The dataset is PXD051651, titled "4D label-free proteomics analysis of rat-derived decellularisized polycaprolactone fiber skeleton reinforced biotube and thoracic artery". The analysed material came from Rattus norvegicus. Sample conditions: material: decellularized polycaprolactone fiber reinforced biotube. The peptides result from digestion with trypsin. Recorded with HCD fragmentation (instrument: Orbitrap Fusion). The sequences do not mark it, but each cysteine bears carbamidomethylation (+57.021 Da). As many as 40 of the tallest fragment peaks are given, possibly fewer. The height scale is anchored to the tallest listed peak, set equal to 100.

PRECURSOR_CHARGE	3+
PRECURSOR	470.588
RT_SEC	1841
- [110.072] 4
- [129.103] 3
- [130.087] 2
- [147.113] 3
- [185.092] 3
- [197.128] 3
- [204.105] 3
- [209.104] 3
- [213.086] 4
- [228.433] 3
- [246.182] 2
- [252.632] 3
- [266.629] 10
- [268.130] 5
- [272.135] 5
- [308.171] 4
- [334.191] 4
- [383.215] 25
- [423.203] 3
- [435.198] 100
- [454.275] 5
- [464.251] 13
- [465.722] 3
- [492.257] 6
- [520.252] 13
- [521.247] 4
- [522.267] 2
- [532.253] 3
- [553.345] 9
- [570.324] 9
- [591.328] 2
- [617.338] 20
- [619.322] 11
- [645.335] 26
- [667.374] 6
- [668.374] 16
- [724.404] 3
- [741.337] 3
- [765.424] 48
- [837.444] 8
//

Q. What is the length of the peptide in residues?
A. The peptide is 12 residues long.

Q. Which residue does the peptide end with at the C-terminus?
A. Lysine, symbol K.

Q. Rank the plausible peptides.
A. RDYPLPDVAHVK (near certain, 99%)

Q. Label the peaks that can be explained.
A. 435.198 is b3, 765.424 is y7, 645.335 is b5, 383.215 is y7++, 617.338 is a5, 668.374 is y6, 520.252 is internal PDVAH, 619.322 is internal PDVAHV, 266.629 is b4++, 553.345 is y5, 454.275 is y4, 272.135 is b2, 213.086 is internal PD, 308.171 is internal VAH, 110.072 is imm H, 532.253 is b4, 129.103 is y1-H2O, 147.113 is y1, 209.104 is internal AH, 185.092 is internal PD-CO, 246.182 is y2, 130.087 is y1-NH3

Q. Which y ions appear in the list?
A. y1, y2, y4, y5, y6 and y7.

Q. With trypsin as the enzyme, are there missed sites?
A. The chain stayed uncut after R1, which makes 1.

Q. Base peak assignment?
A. Ion b3 is the peak at m/z 435.198: the first 3 residues (RDY), charge 1+.

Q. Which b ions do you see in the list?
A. b2, b3, b4 and b5.